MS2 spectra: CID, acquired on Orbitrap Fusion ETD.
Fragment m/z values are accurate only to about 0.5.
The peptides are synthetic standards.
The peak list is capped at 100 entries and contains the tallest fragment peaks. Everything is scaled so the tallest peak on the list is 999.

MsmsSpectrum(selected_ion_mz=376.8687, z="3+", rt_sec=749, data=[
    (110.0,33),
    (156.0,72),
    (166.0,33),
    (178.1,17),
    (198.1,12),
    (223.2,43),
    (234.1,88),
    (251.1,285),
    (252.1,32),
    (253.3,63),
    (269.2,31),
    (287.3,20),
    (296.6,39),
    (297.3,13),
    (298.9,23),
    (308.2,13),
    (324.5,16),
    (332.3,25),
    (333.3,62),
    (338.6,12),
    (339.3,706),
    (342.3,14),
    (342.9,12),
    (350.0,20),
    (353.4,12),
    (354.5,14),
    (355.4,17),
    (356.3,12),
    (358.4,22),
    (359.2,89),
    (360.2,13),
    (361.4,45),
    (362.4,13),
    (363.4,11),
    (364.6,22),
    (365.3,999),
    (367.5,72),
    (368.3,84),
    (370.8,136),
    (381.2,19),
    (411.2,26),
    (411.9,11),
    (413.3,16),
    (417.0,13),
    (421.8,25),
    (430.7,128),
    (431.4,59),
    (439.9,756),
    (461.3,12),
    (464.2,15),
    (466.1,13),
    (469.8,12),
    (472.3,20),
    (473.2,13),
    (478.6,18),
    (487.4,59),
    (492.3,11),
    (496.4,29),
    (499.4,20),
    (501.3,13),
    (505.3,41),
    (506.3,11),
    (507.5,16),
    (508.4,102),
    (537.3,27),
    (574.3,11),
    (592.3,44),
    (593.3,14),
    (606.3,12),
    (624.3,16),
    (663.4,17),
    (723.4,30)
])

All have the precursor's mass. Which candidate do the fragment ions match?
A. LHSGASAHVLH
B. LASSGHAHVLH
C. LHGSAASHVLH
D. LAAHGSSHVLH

LHGSAASHVLH, option C. A count of matched b and y ions gives 18 for A, 12 for B, 22 for C and 14 for D.

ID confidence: very strong, 99%
Peaks accounted for: {"immonium H": 110.0, "y1": 156.0, "a2": 223.2, "b2": 251.1, "y4++": 253.3, "y5++": 296.6, "y6++": 332.3, "y10+++": 339.3, "y3": 368.3, "precursor-H2O+++": 370.8, "y8++": 411.2, "b9++ or y9-H2O++": 430.7, "y9++": 439.9, "y4": 505.3, "y4 iso1": 506.3, "y10++": 508.4, "b6": 537.3, "y5": 592.3, "y5 iso1": 593.3}